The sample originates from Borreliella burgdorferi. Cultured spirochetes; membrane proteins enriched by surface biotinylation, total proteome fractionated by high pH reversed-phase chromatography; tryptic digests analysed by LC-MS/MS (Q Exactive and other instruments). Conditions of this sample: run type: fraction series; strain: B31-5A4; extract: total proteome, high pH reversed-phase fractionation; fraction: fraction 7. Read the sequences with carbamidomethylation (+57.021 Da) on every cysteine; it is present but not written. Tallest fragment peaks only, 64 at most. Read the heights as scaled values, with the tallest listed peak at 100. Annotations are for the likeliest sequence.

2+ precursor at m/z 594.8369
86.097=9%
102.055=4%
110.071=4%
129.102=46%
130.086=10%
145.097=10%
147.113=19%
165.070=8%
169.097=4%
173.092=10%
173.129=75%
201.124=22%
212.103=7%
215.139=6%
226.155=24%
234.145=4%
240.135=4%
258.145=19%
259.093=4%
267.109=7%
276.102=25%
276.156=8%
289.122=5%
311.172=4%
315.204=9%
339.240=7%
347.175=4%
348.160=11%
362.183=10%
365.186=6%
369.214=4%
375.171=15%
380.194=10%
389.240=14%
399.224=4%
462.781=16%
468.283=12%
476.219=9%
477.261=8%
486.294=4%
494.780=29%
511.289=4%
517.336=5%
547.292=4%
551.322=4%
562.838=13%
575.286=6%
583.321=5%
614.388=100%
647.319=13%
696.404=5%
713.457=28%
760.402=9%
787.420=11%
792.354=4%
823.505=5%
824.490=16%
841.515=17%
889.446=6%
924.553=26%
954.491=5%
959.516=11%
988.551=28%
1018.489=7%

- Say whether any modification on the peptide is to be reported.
  Yes, it has oxidation on M3.

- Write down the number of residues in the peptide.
  Peptide length = 10 residues.

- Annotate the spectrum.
  - 614.39: y5
- 173.13: a2
- 129.10: y1-18
- 494.78: y8^2+
- 713.46: y6
- 988.55: y8
- 924.55: y8-64
- 276.10: internal M(+15.99)Q
- 226.16: internal PK
- 201.12: b2
- 147.11: y1
- 258.15: y2-18
- 841.52: y7
- 824.49: y7-17
- 462.78: y8-64^2+
- 375.17: internal M(+15.99)QV
- 389.24: y3
- 562.84: precursor-64^2+
- 468.28: internal PKLE
- 348.16: b3
- 130.09: y1-17
- 476.22: b4
- 86.10: Imm-L/I
- 276.16: y2
- 339.24: internal PKL
- 575.29: b5
- 823.51: y7-18
- 517.34: y4
- 511.29: b5-64
- 547.29: a5
- 102.06: Imm-E
- 551.32: y9^2+

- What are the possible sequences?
  SIM(+15.99)QVPKLEK
P(correct): 99%

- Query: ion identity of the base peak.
  The ion at m/z 614.388 is y5, corresponding to the last 5 residues (PKLEK), charge 1+.

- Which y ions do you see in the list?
  y1, y2, y3, y4, y5, y6, y7, y8 and y9.

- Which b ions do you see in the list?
  b2, b3, b4 and b5.

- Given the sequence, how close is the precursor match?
  The calculated value is m/z 594.8365, and the resulting error is +0.7 ppm.